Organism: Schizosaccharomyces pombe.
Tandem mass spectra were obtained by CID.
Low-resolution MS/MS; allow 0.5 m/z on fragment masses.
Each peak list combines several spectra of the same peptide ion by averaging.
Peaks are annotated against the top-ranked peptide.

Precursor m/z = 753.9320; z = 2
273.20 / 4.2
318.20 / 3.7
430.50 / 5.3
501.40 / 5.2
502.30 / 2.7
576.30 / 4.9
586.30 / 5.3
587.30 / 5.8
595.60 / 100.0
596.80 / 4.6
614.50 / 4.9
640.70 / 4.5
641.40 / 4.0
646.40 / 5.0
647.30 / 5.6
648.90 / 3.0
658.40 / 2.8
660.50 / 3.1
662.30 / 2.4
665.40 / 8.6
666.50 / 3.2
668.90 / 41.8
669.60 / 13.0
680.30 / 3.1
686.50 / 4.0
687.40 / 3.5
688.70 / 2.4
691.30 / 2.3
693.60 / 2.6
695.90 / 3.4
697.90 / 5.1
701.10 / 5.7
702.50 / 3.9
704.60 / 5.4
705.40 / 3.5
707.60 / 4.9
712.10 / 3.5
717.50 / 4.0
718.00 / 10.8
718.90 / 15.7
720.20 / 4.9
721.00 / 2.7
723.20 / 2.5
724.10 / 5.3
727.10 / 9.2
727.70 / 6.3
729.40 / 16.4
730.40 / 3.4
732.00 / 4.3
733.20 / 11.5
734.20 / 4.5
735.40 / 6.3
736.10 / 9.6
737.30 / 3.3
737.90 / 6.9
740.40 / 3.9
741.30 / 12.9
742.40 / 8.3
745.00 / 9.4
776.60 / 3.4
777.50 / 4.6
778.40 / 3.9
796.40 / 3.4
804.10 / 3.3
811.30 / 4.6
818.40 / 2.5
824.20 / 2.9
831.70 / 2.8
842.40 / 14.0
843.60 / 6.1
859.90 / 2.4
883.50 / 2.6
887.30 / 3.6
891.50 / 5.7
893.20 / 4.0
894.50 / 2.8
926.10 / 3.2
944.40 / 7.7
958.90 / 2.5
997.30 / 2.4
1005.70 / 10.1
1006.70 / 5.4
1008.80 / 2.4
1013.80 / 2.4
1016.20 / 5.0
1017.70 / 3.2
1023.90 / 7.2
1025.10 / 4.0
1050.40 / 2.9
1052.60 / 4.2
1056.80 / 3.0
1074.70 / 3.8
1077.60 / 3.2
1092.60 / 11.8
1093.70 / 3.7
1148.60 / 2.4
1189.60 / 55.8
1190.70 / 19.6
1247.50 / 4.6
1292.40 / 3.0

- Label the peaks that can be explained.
  501.40 y5; 614.50 y6 +I; 729.40 y7 +D; 842.40 y8 +I; 1005.70 y9 +Y; 1092.60 y10 +S; 1189.60 y11 +P; 595.60 y11(2+); 668.90 y12(2+) +F; 318.20 b3 +IGF; 665.40 b6 +PSY; 1077.60 b10; 1148.60 b11 +A; 1247.50 b12 +V; 647.30 b6-H2O; 745.00 prec-H2O(2+); 666.50 b6 M+1; 730.40 y7 M+1; 843.60 y8 M+1; 1006.70 y9 M+1; 1093.70 y10 M+1; 1190.70 y11 M+1

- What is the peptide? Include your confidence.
  IGFPSYIDIAAVLK (99%)

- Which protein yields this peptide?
  Probable Rho-GTPase-activating protein 6 (rga6, O43027), residues 387 to 400.

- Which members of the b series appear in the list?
  b3, b6, b10, b11 and b12.

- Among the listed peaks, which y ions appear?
  y5, y6, y7, y8, y9, y10, y11 and y12.